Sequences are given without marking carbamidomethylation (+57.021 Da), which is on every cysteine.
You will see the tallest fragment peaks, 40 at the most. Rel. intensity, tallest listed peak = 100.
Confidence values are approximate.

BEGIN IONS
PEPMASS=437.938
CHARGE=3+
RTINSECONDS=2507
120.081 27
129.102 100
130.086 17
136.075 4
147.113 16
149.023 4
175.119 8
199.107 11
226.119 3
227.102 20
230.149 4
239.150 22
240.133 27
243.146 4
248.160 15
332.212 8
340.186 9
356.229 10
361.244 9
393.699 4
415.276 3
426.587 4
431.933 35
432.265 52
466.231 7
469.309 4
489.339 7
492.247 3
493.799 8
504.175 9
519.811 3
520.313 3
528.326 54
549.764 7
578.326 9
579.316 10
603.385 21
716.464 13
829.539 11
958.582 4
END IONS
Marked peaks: 147.113 [y1], 248.160 [y2], 361.244 [y3], 489.339 [y4], 603.385 [y5], 716.464 [y6], 829.539 [y7], 415.276 [y7^2], 958.582 [y8], 528.326 [y9^2], 129.102 [y1-H2O], 130.086 [y1-NH3], 230.149 [y2-H2O], 519.811 [y9-NH3^2], 239.150 [b2-H2O], 240.133 [b2-NH3], 120.081 [b2-H2O^2], 466.231 [b4-NH3], 578.326 [b5-H2O], 579.316 [b5-NH3], 431.933 [prec-H2O^3], 432.265 [prec-NH3^3], 199.107 [internal-PE-CO], 227.102 [internal-PE], 243.146 [internal-NK], 340.186 [internal-PEL], 356.229 [internal-LNK], 469.309 [internal-LLNK], 520.313 [y9-NH3^2 isotope]
Candidates:
1. QKPELLNKITK - 99%
Bonds covered: 9 of 10; Protein match: FACT complex subunit SPT16 (SUPT16H, Q9Y5B9); Protein's organism: Homo sapiens; Measured neutral mass: 1310.792 Da

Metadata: The biological material was derived from Homo sapiens. Secretome and extracellular vesicle proteins from AML blast cultures were analysed by LC-MS/MS on a Q Exactive. Sample details: clinical group: acute myeloid leukemia; method: Q Exactive LC-MS/MS. Proteins were proteolysed with trypsin. Fragmentation mode: HCD.